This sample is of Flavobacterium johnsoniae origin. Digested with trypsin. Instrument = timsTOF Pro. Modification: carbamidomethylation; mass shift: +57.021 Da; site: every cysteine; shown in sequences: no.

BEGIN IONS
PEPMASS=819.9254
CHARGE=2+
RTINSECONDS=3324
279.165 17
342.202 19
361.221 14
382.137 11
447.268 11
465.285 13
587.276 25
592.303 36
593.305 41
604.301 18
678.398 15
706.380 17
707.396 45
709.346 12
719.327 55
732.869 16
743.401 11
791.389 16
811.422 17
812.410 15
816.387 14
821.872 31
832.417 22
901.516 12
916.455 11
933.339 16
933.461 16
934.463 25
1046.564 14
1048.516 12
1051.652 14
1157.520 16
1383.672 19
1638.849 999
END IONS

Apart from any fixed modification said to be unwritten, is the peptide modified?
Yes. Mods: deamidation on N10.

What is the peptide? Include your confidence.
VGEGIHLTLN(+0.98)ENSVR
Reliability: fairly confident, 95%

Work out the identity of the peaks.
361.221 y3; 587.276 y5-NH3; 592.303 y10 2+; 593.305 b6; 604.301 y5; 706.380 b7; 719.327 y6; 732.869 b14 2+; 811.422 parent-NH3 2+; 832.417 y7; 916.455 y8-NH3; 933.461 y8; 1046.564 y9; 1638.849 parent

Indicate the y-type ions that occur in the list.
y3, y5, y6, y7, y8, y9 and y10.